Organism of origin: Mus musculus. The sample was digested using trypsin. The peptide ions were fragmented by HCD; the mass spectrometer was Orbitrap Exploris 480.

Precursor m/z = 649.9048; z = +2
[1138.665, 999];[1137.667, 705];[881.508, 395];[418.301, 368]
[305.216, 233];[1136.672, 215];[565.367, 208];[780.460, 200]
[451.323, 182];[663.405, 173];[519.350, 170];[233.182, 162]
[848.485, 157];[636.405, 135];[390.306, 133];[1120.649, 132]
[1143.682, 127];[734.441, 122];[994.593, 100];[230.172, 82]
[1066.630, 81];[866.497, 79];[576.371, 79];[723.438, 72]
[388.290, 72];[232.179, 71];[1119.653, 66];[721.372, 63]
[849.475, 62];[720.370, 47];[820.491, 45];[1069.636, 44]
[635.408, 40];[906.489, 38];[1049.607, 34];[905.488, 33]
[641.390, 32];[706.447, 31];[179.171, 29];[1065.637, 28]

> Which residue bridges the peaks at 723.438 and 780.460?
A residue mass of 57.021, that of glycine (G), matches the observed gap of 57.022.

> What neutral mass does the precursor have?
Applying (m/z − 1.00728) × 2 yields 1297.795 Da.

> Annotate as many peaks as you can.
451.323  y1
565.367  y2
636.405  y3
723.438  y4
780.460  y5
881.508  y6
418.301  b1
519.350  b2
576.371  b3
663.405  b4
734.441  b5
848.485  b6
390.306  a1
635.408  a4
706.447  a5
820.491  a6
641.390  precursor-NH3++
305.216  whole tag

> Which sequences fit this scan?
[TMTpro]-LTGSANK[TMTpro] (near certain, 99%)

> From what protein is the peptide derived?
Poly [ADP-ribose] polymerase 1 (Parp1, P11103), residues 419 to 425.

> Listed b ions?
b1, b2, b3, b4, b5 and b6.